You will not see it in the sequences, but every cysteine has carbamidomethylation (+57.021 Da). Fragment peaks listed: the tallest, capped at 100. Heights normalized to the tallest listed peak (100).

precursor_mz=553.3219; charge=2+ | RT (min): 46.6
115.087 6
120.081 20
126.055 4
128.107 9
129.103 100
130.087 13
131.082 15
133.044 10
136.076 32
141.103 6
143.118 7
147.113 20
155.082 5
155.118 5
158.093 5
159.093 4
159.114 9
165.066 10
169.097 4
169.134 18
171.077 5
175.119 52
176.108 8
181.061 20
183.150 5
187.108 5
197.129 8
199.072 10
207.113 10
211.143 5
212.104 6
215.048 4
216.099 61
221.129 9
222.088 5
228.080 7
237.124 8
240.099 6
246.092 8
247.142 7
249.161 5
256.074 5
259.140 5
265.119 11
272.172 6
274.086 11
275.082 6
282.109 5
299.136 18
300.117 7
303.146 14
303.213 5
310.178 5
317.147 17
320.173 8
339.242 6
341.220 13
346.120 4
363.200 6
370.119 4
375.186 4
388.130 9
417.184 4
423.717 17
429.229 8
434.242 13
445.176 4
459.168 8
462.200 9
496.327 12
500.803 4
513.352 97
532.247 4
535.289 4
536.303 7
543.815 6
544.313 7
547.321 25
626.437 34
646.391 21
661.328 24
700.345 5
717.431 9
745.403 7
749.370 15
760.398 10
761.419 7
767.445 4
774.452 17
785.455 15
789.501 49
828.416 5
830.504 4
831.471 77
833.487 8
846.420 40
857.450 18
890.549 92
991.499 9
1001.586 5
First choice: SQTYIPLKR
Estimated confidence: 0.99
Molecular formula: C50H84N14O14
Precursor mass error: +0.1 ppm
Matched intensity: 36%
Backbone bonds with an ion: 6 of 8
Species: Bombyx mori
Order not shown by the fragments: S1-Q2, P6-L7
Fragment annotation: 175.119 -> y1+, 303.213 -> y2+, 513.352 -> y4+, 626.437 -> y5+, 789.501 -> y6+, 890.549 -> y7+, 216.099 -> b2+, 317.147 -> b3+, 158.093 -> y1-NH3+, 496.327 -> y4-NH3+, 1001.586 -> y8-NH3+, 500.803 -> y8-H2O++, 199.072 -> b2-NH3+, 299.136 -> b3-H2O+, 300.117 -> b3-NH3+, 462.200 -> b4-H2O+, 544.313 -> prec-H2O++, 339.242 -> int PLK, 136.076 -> imm(Y)

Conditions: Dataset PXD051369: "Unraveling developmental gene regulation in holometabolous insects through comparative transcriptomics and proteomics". The sample was taken from Bombyx mori. Sample conditions: material: whole animal; time: pupa, day 3 post-pupation; stage: pupa. Digestion protease: trypsin. The measurements used Orbitrap Exploris 480 as the mass spectrometer and HCD for fragmentation.